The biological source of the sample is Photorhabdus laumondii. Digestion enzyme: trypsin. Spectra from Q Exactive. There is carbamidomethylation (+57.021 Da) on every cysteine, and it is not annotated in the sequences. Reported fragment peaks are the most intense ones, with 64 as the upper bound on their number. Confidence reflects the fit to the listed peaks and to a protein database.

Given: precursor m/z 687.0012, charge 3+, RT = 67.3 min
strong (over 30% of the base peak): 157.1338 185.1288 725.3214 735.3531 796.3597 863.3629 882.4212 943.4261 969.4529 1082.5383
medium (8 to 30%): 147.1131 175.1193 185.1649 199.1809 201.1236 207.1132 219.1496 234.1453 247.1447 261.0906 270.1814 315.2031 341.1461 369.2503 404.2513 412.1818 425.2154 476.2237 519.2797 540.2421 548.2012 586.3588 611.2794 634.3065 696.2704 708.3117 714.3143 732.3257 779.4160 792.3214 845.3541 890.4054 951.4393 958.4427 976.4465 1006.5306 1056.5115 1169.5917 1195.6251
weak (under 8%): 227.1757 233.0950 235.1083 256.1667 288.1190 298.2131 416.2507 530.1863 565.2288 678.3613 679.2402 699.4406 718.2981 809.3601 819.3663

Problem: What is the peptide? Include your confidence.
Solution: {"FVMTPENALLFANADSYR": "secure"}

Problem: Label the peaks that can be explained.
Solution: y_1 (175.1193) | y_3 (425.2154) | y_4 (540.2421) | y_5 (611.2794) | y_6 (725.3214) | y_7 (796.3597) | y_8 (943.4261) | y_9 (1056.5115) | y_10 (1169.5917) | b_2 (247.1447) | b_7 (819.3663) | b_8 (890.4054) | a_2 (219.1496) | int ALL (298.2131) | int PEN (341.1461) | int PENA (412.1818)
Likely also present: ALMETEGMIISFTDDGISK/3 at m/z 686.67, with y_1 (147.1131) | b_2 (185.1288) | y_2 (234.1453) | y_4 (404.2513) | y_5 (519.2797) | y_6 (634.3065) | b_7 (732.3257) | y_7 (735.3531) | b_8 (863.3629) | y_8 (882.4212) | y_9 (969.4529) | b_9 (976.4465) | y_10 (1082.5383) | y_11 (1195.6251)